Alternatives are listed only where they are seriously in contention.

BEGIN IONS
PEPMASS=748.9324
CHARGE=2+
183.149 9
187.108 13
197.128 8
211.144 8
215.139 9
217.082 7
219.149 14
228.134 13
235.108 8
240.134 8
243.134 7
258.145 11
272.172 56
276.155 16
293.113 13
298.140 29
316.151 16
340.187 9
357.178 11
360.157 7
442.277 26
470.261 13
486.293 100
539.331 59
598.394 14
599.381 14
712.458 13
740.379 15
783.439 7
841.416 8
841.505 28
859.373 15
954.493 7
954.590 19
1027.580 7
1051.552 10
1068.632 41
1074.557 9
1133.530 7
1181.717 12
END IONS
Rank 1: VSEINLEIIPIEK (near certain)
Mods: none
Molecular formula: C68H117N15O22
Precursor error: +0.3 ppm
Protein: Trafficking protein particle complex II-specific subunit 120 (TRS120, Q04183)
Taxon: Saccharomyces cerevisiae
Fragment matches: y4 at 486.29, y9 at 1068.63, b3-18 at 298.14, y7 at 841.51, y8 at 954.59, y2 at 276.16, b3 at 316.15, y5 at 599.38, y6 at 712.46, b2 at 187.11, internal EINL at 470.26, internal IN at 228.13, y10 at 1181.72, internal EIN at 357.18, y2-18 at 258.15, internal PIE at 340.19, internal IP-28 at 183.15, internal EI-28 at 215.14, internal IP at 211.14, internal SE at 217.08, internal EI at 243.13

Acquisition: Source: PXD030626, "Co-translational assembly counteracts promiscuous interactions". The analysed material came from Saccharomyces cerevisiae. Conditions of this sample: material: affinity pull-down eluate. Digestion: trypsin. Acquired on Orbitrap Fusion Lumos. Peaks come from MaxQuant's processed lists, in which most multiply charged fragments are given as 1+.